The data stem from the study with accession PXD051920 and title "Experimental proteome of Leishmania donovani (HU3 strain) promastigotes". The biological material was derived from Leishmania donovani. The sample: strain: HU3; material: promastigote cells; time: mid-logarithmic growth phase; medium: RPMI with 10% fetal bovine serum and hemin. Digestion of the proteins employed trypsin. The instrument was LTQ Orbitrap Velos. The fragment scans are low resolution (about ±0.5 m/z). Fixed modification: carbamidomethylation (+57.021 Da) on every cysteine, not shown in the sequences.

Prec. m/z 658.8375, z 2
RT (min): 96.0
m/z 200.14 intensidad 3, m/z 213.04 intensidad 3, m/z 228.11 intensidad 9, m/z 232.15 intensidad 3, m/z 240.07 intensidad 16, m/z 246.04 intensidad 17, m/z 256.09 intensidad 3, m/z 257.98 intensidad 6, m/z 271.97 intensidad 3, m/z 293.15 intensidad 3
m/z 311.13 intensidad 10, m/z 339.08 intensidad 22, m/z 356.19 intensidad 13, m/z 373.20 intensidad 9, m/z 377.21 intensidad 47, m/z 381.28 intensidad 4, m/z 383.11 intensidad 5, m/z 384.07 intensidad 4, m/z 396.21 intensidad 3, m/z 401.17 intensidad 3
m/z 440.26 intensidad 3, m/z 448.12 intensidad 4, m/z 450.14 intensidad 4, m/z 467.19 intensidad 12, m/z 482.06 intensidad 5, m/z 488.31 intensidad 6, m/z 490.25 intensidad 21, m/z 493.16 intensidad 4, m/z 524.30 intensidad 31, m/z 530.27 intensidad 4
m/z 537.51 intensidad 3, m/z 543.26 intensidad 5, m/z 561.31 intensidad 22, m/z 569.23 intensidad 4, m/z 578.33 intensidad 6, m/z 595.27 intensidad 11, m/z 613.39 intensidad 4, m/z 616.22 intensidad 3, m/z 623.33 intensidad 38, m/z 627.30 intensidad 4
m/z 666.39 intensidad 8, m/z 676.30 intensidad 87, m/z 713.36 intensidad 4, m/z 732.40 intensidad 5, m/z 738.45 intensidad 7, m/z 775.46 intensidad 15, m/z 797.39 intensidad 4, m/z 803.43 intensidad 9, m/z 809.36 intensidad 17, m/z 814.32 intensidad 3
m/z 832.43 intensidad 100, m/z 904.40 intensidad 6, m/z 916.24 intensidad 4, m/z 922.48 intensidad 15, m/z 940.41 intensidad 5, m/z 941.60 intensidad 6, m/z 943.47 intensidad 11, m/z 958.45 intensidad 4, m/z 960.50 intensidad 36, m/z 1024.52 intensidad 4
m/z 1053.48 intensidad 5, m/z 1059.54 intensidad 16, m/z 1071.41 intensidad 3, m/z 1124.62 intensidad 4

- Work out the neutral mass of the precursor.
  1315.660 Da, where the mass equals 2 times (m/z − 1.00728).

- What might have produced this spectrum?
  1. EQVQGVDAIMAR (0.99)

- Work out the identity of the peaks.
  [(228.11, "y2-H2O"), (240.07, "b2-H2O"), (246.04, "y2"), (257.98, "b2"), (339.08, "b3-H2O"), (377.21, "y3"), (467.19, "b4-H2O"), (490.25, "y4"), (524.30, "b5-H2O"), (530.27, "y10 2+"), (543.26, "y5-H2O"), (561.31, "y5"), (623.33, "b6-H2O"), (676.30, "y6"), (738.45, "b7-H2O"), (775.46, "y7"), (809.36, "b8-H2O"), (832.43, "y8"), (922.48, "b9-H2O"), (940.41, "b9"), (943.47, "y9-NH3"), (960.50, "y9"), (1053.48, "b10-H2O"), (1059.54, "y10"), (1071.41, "b10"), (1124.62, "b11-H2O")]